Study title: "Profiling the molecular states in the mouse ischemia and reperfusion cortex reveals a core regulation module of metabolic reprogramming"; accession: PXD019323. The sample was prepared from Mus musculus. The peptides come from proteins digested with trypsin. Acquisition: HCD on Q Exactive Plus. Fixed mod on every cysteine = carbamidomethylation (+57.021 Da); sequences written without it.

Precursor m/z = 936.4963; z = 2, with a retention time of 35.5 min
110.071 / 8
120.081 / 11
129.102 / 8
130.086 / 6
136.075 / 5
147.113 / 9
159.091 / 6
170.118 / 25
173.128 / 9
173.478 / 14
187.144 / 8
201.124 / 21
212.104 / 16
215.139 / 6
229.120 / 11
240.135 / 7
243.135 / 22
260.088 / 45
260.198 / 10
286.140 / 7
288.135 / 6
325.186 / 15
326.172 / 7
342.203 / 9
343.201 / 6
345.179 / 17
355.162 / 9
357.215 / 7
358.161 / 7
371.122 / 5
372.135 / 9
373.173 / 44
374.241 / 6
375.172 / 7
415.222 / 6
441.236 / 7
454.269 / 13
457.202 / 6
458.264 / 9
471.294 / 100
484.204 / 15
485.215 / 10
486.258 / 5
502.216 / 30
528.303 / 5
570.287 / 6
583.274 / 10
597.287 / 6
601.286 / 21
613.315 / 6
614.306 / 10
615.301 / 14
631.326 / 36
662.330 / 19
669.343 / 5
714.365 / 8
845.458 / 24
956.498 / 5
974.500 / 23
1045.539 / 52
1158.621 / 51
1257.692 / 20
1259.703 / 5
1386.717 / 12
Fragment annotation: y1 (147.113); y2 (260.198); y3 (374.241); y4 (471.294); y5 (631.326); y6 (845.458); y7 (974.500); y8 (1045.539); y9 (1158.621); y10 (1257.692); b2 (201.124); b4 (373.173); b5 (486.258); b6 (615.301); b7 (714.365); y1-H2O (129.102); y1-NH3 (130.086); y3-NH3 (357.215); y4-NH3 (454.269); y7-H2O (956.498); b3-H2O (240.135); b4-H2O (355.162); b6-H2O (597.287); a2 (173.128); a4 (345.179); a5 (458.264); internal-PN (212.104); internal-LE-CO (215.139); internal-DL (229.120); internal-LE (243.135); internal-SGD (260.088); internal-GDL (286.140); internal-PNL (325.186); internal-LEV (342.203); internal-DLE (358.161); internal-CPN (372.135); internal-K(+86.04)C (375.172); internal-AEK(+86.04) (415.222); internal-LAEK(+86.04) (528.303)
Ranked matches:
1. ISGDLEVLAEK(+86.04)CPNLK, probability 0.90
Modifications: hydroxyisobutyrylation on K11; Monoisotopic mass: 1870.9710 Da; Precursor mass error: +3.8 ppm; Explained intensity: 72%; Bonds covered: 13 of 15; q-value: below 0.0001; Neutral mass: 1870.978 Da; Order not fixed by the main ion series: I1-S2, G3-D4